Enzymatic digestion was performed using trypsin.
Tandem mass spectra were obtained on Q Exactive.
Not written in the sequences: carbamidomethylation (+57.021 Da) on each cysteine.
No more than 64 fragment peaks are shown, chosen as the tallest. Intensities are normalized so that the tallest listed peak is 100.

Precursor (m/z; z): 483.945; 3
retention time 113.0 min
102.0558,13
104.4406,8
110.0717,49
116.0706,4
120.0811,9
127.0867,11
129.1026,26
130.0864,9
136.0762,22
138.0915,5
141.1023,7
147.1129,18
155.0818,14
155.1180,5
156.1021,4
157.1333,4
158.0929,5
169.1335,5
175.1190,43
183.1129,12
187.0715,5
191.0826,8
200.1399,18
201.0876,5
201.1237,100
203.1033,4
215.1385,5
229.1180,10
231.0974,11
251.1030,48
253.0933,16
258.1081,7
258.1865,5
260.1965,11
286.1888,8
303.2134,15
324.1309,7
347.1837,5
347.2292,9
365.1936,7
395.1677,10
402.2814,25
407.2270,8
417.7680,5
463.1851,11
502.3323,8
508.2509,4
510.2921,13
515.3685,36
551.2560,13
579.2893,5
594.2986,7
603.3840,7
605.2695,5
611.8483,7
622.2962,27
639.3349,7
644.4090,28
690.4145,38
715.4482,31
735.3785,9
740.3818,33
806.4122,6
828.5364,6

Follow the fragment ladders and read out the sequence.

With m/z 483.945 and charge 3+, the precursor has a neutral mass of 1448.813 Da.

y series read C-terminus first; origin at water plus a proton (19.018):
y1 175.1190: +156.1012 = R
y2 303.2134: +128.0944 = K
y3 402.2814: +99.0680 = V
y4 515.3685: +113.0871 = L/I
y5 644.4090: +129.0405 = E
y6 715.4482: +71.0392 = A
y7 828.5364: +113.0882 = L/I
Delta (MH+ - last y): 621.28 = a gap that this step does not resolve

b fragments, read from the N-terminus, starting with one proton (1.007):
b(n) 365.1936: +364.1863 = a gap that this step does not resolve
b(n) 551.2560: +186.0624 = a gap (could be W, or A + D, or E + G, in either order)
b(n) 622.2962: +71.0402 = A
b(n) 735.3785: +113.0823 = L/I
b(n) 806.4122: +71.0337 = A

Combined: [364.1863 Da][186.0624 Da]ALAELVKR. These steps give only the mass of each gap. Read L as L or I.

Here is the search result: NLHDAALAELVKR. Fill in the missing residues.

NLH accounts for the 364.1863 gap (calc. 364.186).
DA accounts for the 186.0624 gap (calc. 186.064).
Whole peptide: calculated 1448.810 Da, measured 1448.813.

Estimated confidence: 99%
Interpreted peaks: 102.0558 is imm. E | 110.0717 is imm. H | 158.0929 is y(1)-17 | 175.1190 is y(1) | 200.1399 is a(2) | 258.1081 is int(DAA) | 258.1865 is y(4)^2 | 286.1888 is y(2)-17 | 303.2134 is y(2) | 324.1309 is int(HDA) | 347.1837 is b(3)-18 | 365.1936 is b(3) | 395.1677 is int(HDAA) | 402.2814 is y(3) | 515.3685 is y(4) | 551.2560 is b(5) | 594.2986 is a(6) | 605.2695 is b(6)-17 | 611.8483 is y(11)^2 | 622.2962 is b(6) | 644.4090 is y(5) | 715.4482 is y(6) | 735.3785 is b(7) | 806.4122 is b(8) | 828.5364 is y(7)
Likely interfering peptide: DLTEYSIK (2+, m/z 484.75): 147.1129 is y(1) | 229.1180 is b(2) | 260.1965 is y(2) | 347.2292 is y(3) | 510.2921 is y(4) | 639.3349 is y(5) | 740.3818 is y(6)